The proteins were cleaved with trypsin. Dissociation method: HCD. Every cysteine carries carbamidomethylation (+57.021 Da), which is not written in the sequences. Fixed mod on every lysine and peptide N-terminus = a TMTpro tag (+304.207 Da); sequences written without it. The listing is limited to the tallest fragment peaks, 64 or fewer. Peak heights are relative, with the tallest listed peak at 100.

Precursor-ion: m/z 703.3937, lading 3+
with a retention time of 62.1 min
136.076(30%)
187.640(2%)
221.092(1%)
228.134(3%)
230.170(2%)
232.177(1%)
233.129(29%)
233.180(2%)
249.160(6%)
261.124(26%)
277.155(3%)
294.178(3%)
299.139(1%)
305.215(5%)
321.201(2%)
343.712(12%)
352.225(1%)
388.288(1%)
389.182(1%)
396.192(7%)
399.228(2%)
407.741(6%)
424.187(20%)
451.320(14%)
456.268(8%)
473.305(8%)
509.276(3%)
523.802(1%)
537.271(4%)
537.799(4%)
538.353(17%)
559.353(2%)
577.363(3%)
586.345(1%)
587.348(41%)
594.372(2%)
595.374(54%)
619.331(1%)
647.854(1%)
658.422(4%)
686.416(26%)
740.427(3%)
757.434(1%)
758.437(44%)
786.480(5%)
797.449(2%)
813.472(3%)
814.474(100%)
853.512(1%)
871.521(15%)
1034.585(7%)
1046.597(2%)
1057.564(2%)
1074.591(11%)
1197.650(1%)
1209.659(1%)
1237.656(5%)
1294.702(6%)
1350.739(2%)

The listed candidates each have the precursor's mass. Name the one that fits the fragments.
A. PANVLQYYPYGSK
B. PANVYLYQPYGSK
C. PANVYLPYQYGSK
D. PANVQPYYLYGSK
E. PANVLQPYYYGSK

D = PANVQPYYLYGSK.

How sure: 0.99
Interpreted peaks:
mz,ion
451.320,y1
538.353,y2
595.374,y3
758.437,y4
871.521,y5
1034.585,y6
1197.650,y7
1294.702,y8
647.854,y8^2
473.305,b2
587.348,b3
686.416,b4
814.474,b5
1074.591,b7
1237.656,b8
1350.739,b9
577.363,y3-H2O
740.427,y4-H2O
853.512,y5-H2O
797.449,b5-NH3
1057.564,b7-NH3
559.353,a3
658.422,a4
786.480,a5
1046.597,a7
1209.659,a8
221.092,internal YG
228.134,internal VQ
233.129,internal PY-CO
249.160,internal YL-CO
261.124,internal PY
277.155,internal YL
389.182,internal QPY
424.187,internal PYY
537.271,internal PYYL
136.076,imm. Y
305.215,whole tag